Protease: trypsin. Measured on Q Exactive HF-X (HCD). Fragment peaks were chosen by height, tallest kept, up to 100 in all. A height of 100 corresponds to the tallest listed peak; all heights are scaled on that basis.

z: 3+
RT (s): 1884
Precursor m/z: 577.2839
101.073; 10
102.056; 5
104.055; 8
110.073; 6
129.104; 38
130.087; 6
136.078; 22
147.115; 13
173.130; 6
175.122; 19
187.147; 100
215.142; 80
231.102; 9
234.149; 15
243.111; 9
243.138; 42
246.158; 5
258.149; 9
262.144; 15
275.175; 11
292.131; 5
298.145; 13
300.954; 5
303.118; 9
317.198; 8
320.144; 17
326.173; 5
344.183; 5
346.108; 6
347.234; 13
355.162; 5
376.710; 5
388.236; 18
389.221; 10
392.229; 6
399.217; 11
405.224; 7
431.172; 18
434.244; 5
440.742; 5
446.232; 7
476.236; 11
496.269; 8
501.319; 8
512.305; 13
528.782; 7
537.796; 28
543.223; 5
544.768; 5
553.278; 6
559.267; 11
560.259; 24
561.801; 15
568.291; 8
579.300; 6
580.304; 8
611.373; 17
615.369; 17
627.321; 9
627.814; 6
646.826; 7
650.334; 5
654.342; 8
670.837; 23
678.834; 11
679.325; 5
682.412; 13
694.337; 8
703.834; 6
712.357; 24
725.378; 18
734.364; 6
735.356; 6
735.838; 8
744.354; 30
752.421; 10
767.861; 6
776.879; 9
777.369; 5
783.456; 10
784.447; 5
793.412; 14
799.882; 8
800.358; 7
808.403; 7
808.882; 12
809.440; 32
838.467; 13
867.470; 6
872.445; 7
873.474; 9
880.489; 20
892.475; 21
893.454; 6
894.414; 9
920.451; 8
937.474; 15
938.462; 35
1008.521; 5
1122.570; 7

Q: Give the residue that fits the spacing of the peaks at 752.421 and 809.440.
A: That is a gap of 57.019, so it matches glycine (G) (residue mass 57.021).

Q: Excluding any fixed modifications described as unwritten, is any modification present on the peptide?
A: Yes, oxidation on M3.

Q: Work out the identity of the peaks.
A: y1 +R = 175.122 | y2 +A = 246.158 | y3 +A = 317.198 | y4 +A = 388.236 | y5 +I = 501.319 | y6 +N = 615.369 | y7 +H = 752.421 | y7^2 = 376.710 | y8 +G = 809.440 | y8^2 = 405.224 | y9 +A = 880.489 | y9^2 = 440.742 | y10 +Q = 1008.521 | y11 +N = 1122.570 | y11^2 = 561.801 | y12^2 +M = 627.321 | y13^2 +S = 670.837 | y14^2 +M[+15.9949] = 744.354 | y15^2 +E = 808.882 | b2 +IE = 243.138 | y10-17^2 = 496.269 | y11-17^2 = 553.278 | y14-64^2 = 712.357 | y14-18^2 = 735.356 | y14-17^2 = 735.838 | y15-64^2 = 776.879 | y15-18^2 = 799.882 | y15-17^2 = 800.358 | b3-64 = 326.173 | a2 = 215.142 | imm(Q) = 101.073 | imm(E) = 102.056 | imm(M) = 104.055 | imm(H) = 110.073

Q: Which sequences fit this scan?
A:
1. IEM[+15.9949]SMNQAGHNIAAAR, probability 85%
2. IEMSM[+15.9949]NQAGHNIAAAR, probability 15%
Too few site-determining ions to place the modification firmly.

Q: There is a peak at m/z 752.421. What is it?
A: It is y7 at m/z 752.421: the last 7 residues (HNIAAAR), charge 1+.

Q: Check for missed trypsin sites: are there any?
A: No missed sites.

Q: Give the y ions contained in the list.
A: y1, y2, y3, y4, y5, y6, y7, y8, y9, y10, y11, y12, y13, y14 and y15.